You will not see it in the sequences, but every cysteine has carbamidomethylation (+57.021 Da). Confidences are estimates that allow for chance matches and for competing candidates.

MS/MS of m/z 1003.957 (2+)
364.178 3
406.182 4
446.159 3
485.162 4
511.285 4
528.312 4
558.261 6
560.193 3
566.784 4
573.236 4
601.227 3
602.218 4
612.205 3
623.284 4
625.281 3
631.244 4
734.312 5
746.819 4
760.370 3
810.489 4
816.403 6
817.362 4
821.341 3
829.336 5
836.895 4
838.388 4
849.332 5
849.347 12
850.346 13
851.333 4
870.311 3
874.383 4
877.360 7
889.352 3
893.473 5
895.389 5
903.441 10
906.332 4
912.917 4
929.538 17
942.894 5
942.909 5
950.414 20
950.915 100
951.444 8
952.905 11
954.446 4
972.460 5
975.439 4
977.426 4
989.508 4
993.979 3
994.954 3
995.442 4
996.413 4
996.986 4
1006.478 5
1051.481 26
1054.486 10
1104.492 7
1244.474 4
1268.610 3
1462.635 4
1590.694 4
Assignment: EFQDAGEQ[Deamidated]VVSSPADVAEK - doubtful, 35%; EFQ[Deamidated]DAGEQVVSSPADVAEK - doubtful, 10%
Ions assigned (best match):
b5-18	573.236
b6-17	631.244
y8	816.403
y9	903.441
b8	906.332
parent-18^2	994.954
parent-17^2	995.442
b10	1104.492

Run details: The origin of the sample is Homo sapiens. Conditions of this sample: material: esophagogastric junction tissue. The proteins had been digested by trypsin. Instrument | autoflex.